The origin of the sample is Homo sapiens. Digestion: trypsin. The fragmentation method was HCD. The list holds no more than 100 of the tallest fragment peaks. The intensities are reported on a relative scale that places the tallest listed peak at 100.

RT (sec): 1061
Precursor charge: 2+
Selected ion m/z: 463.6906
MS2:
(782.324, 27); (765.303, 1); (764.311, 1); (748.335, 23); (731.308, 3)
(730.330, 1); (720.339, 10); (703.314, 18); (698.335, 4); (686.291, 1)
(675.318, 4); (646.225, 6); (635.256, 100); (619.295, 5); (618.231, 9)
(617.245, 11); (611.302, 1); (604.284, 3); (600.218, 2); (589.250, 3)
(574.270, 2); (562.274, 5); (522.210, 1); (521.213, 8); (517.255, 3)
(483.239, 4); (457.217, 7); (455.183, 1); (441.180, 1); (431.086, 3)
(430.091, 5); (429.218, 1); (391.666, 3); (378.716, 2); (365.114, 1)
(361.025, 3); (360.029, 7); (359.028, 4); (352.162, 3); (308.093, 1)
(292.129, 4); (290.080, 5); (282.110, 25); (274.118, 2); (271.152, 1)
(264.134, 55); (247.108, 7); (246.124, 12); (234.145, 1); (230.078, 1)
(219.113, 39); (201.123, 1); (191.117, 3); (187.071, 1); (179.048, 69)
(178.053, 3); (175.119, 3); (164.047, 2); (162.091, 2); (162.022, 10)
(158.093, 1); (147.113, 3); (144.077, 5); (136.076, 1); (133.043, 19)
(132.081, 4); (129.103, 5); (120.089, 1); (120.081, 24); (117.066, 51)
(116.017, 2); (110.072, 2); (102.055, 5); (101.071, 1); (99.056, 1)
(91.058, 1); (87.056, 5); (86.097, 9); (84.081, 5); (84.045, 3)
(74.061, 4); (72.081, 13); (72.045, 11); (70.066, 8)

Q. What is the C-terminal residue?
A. C, that is, cysteine.

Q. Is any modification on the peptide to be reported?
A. Yes, carbamidomethylation on the N-terminus and carbamidomethylation on C7.

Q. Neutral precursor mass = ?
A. The calculation (m/z − 1.00728) × 2 returns 925.367 Da.

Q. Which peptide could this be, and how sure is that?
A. [Carbamidomethyl]-SFNRGEC[Carbamidomethyl] (0.85); else anything else (0.15)

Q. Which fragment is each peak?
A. 84.045 imm E-H2O; 87.056 imm N; 102.055 imm E; 117.066 a(1); 120.081 imm F; 133.043 imm C(cam); 179.048 y(1); 187.071 internal GE; 264.134 a(2); 271.152 internal NR; 274.118 b(2)-H2O; 290.080 y(2)-H2O; 292.129 b(2); 308.093 y(2); 365.114 y(3); 391.666 y(6)++; 455.183 prec-NH3++; 457.217 internal NRGE; 521.213 y(4); 562.274 b(4); 617.245 y(5)-H2O; 618.231 y(5)-NH3; 619.295 b(5); 635.256 y(5); 720.339 a(6); 730.330 b(6)-H2O; 731.308 b(6)-NH3; 748.335 b(6); 764.311 y(6)-H2O; 765.303 y(6)-NH3; 782.324 y(6)

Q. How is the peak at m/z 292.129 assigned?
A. m/z 292.129 is due to b(2), that is, the first 2 residues (SF), charge 1+.

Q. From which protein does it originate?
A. Immunoglobulin kappa constant (IGKC, P01834), residues 101 to 107; number of other genes with the same peptide: 1.

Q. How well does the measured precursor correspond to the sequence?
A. By calculation the m/z is 463.6929, which means an error of -4.9 ppm.